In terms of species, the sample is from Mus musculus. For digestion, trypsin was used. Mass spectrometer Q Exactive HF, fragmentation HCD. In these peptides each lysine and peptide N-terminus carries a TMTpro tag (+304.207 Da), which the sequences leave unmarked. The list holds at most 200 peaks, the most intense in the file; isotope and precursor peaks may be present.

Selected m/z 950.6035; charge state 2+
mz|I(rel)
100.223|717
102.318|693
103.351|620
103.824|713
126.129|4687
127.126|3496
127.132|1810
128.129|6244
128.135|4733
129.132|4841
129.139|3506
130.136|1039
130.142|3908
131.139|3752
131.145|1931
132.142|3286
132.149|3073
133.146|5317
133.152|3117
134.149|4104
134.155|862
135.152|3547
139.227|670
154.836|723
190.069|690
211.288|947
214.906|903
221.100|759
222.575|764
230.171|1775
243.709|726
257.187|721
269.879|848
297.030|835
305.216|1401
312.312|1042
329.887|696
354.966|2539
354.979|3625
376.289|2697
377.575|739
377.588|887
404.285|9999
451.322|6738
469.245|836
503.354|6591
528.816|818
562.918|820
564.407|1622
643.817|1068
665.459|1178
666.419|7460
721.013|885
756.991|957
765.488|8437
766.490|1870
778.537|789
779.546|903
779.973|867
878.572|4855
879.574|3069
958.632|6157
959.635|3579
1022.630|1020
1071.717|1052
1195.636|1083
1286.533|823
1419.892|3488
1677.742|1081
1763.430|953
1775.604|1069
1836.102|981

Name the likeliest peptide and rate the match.
VVYVLPM(ox)LTIK, 99%

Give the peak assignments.
404.285 b1, 765.488 b4, 666.419 b3, 451.322 y1, 503.354 b2, 128.129 reporter ion, 958.632 y6-64, 133.146 reporter ion, 878.572 b5, 129.132 reporter ion, 128.135 reporter ion, 126.129 reporter ion, 134.149 reporter ion, 130.142 reporter ion, 131.139 reporter ion, 959.635 y6-64 isotope, 135.152 reporter ion, 129.139 reporter ion, 127.126 reporter ion, 132.142 reporter ion, 133.152 reporter ion, 132.149 reporter ion, 879.574 b5 isotope, 376.289 a1, 131.145 reporter ion, 766.490 b4 isotope, 127.132 reporter ion, 564.407 y2, 305.216 whole tag, 665.459 y3, 1071.717 y7-64, 130.136 reporter ion, 1022.630 y6, 134.155 reporter ion, 778.537 y4

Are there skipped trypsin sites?
The peptide contains none.